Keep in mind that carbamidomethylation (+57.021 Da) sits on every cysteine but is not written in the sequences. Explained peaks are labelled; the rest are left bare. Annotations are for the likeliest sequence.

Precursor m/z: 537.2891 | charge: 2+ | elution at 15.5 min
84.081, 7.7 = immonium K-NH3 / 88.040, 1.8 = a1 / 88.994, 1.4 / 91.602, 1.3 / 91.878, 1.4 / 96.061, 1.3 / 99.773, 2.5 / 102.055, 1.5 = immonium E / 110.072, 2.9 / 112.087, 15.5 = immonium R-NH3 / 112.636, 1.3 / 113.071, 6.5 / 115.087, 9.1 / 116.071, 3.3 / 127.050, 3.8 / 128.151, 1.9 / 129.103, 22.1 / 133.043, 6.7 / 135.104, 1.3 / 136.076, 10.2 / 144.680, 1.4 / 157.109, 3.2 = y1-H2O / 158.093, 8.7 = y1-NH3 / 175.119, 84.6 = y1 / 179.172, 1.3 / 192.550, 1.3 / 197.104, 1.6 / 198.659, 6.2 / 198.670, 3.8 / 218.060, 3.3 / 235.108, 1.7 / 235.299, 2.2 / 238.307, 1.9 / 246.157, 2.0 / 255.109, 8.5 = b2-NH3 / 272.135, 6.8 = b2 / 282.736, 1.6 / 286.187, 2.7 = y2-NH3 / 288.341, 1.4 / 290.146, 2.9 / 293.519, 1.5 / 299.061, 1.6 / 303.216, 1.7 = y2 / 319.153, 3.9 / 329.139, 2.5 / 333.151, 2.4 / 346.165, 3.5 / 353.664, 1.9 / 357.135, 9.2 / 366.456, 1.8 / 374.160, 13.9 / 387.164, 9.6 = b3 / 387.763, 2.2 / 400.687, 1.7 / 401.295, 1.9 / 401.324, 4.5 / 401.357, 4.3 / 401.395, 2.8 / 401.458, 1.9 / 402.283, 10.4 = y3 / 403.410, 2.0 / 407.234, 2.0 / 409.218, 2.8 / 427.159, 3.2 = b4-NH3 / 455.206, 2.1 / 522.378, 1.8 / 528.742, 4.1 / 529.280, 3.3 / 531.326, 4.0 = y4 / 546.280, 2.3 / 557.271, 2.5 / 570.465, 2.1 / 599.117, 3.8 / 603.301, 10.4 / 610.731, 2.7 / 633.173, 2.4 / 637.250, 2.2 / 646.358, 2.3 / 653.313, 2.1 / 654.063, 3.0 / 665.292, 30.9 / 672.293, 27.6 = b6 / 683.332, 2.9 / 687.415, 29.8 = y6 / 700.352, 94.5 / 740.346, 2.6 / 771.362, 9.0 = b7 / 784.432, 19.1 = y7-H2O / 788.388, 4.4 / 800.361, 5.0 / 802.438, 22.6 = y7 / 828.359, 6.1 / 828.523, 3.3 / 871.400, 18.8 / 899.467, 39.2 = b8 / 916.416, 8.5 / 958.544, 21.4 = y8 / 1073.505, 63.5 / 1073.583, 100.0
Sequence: DRDGVEVKR (99%)
Modifications: none
Explained intensity: 37%
Bonds covered: 7 of 8

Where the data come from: The sample was prepared from Schistosoma mansoni. Digestion protease: trypsin.